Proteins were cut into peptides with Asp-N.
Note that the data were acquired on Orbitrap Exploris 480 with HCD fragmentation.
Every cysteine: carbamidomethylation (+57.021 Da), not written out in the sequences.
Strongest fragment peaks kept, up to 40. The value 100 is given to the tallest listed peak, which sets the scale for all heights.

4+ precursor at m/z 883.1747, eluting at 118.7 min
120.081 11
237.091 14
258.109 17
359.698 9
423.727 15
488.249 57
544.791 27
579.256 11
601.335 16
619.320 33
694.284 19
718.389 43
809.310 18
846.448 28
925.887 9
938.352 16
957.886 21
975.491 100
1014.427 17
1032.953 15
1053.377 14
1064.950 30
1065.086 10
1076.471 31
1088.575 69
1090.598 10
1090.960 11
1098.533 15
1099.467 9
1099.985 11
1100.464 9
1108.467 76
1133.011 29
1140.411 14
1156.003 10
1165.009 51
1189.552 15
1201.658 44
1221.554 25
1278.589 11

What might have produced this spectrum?
DRSLFVQELLLSTLVREESSSSDEDDRGEM(ox)A (almost certain, 99%)

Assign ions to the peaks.
  237.091 y2
  579.256 y5
  694.284 y6
  809.310 y7
  938.352 y8
  1053.377 y9
  1140.411 y10
  957.886 y17++
  1014.427 y18++
  1064.950 y19++
  1108.467 y20++
  1165.009 y21++
  1221.554 y22++
  619.320 b5
  718.389 b6
  359.698 b6++
  846.448 b7
  423.727 b7++
  975.491 b8
  488.249 b8++
  1088.575 b9
  544.791 b9++
  1201.658 b10
  601.335 b10++
  1065.086 b18++
  1098.533 b29+++
  925.887 y17-CH4SO++
  1032.953 y19-CH4SO++
  1076.471 y20-CH4SO++
  1099.467 y20-H2O++
  1133.011 y21-CH4SO++
  1156.003 y21-H2O++
  1189.552 y22-CH4SO++
  258.109 QE internal
  120.081 F immonium

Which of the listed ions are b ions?
b5, b6, b7, b8, b9, b10, b18 and b29.